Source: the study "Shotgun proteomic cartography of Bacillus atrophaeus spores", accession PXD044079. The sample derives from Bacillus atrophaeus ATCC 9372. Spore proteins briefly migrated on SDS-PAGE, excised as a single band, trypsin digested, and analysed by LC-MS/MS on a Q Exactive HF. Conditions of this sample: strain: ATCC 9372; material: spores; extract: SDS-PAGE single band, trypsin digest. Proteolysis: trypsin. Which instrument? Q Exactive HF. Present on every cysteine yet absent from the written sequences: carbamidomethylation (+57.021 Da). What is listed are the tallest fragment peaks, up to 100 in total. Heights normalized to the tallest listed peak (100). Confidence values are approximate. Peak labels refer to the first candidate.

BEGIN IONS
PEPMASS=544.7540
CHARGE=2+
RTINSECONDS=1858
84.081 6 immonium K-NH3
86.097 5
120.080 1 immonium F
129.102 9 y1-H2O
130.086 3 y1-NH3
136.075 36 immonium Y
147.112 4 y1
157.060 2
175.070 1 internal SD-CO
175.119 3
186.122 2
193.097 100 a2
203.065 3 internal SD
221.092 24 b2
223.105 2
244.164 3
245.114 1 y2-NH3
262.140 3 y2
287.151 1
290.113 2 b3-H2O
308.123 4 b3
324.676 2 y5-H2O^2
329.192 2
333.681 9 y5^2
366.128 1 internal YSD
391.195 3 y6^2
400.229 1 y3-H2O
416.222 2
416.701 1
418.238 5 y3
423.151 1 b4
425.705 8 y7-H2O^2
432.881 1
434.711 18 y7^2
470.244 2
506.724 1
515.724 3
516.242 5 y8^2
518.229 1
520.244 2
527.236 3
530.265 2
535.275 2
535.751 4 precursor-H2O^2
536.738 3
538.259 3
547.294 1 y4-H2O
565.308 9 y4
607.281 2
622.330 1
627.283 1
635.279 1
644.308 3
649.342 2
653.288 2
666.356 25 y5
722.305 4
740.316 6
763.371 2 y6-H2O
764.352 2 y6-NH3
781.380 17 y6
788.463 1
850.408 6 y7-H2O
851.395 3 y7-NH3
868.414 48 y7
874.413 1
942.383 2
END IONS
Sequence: GYSDTFRDK (secure, 99%)
Share of listed intensity explained: 83%; Bonds covered: 8 of 8; Protein match: Glycerol kinase (glpK, A0ABM5LU50); Neutral mass: 1087.493 Da
Likely also present: VKNSQMADLNNSPGR/3 at m/z 544.27, with y1 175.119, y3 329.192, y4 416.222, y5 530.265, y6 644.308